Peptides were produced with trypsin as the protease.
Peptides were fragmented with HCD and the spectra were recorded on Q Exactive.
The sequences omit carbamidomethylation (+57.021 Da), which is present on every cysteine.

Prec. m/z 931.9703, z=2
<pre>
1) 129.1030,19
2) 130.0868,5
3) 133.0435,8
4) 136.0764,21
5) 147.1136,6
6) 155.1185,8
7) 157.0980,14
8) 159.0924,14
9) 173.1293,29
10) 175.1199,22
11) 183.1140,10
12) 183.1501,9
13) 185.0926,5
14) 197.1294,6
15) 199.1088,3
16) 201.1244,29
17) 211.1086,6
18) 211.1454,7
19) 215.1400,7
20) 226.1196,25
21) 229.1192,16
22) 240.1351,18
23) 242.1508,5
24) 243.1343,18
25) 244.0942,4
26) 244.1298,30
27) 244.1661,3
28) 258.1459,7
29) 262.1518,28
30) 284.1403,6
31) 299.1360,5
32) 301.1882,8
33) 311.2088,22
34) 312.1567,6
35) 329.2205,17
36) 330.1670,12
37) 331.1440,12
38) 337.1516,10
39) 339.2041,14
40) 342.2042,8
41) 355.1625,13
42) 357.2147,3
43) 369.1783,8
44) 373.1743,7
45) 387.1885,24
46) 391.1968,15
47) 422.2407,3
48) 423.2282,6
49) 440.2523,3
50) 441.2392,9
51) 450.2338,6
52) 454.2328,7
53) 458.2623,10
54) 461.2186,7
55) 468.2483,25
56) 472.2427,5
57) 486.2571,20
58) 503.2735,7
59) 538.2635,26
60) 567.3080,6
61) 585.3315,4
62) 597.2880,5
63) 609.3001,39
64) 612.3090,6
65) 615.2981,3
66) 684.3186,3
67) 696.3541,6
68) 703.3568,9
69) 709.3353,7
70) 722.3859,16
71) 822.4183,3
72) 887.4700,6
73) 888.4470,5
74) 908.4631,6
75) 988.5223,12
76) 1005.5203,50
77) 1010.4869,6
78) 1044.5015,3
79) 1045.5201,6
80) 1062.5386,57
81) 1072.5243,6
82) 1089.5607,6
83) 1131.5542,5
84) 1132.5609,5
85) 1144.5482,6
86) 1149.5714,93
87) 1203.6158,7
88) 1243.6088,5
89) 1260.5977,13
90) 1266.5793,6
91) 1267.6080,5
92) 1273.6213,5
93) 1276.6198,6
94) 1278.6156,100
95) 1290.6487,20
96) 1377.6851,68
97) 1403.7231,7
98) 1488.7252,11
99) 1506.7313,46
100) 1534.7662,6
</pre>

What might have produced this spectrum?
VGSIQ[Deamidated]VESGPWLAFESR (99%)

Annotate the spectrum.
129.1030 [a2] | 157.0980 [b2] | 159.0924 [immonium W] | 173.1293 [SI-CO internal] | 175.1199 [y1] | 183.1140 [SI-H2O internal] | 201.1244 [SI internal] | 215.1400 [IQ[Deamidated]-CO internal] | 226.1196 [b3-H2O] | 229.1192 [Q[Deamidated]V internal] | 240.1351 [GSI-H2O internal] | 243.1343 [IQ[Deamidated] internal] | 244.1298 [b3] | 258.1459 [GSI internal] | 262.1518 [y2] | 284.1403 [PW internal] | 312.1567 [SIQ[Deamidated]-H2O internal] | 329.2205 [a4] | 330.1670 [SIQ[Deamidated] internal] | 339.2041 [b4-H2O] | 342.2042 [IQ[Deamidated]V internal] | 357.2147 [b4] | 373.1743 [VESG internal] | 387.1885 [GSIQ[Deamidated] internal] | 391.1968 [y3] | 458.2623 [a5] | 468.2483 [b5-H2O] | 486.2571 [b5] | 538.2635 [y4] | 585.3315 [b6] | 609.3001 [y5] | 696.3541 [b7-H2O] | 722.3859 [y6] | 908.4631 [y7] | 1005.5203 [y8] | 1045.5201 [y9-NH3] | 1062.5386 [y9] | 1131.5542 [y10-H2O] | 1132.5609 [y10-H2O isotope] | 1149.5714 [y10] | 1260.5977 [y11-H2O] | 1278.6156 [y11] | 1377.6851 [y12] | 1488.7252 [y13-H2O] | 1506.7313 [y13]

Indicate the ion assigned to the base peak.
m/z 1278.6156 = y11; the last 11 residues (ESGPWLAFESR), charge 1+.

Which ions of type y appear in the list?
y1, y2, y3, y4, y5, y6, y7, y8, y9, y10, y11, y12 and y13.

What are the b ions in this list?
b2, b3, b4, b5 and b6.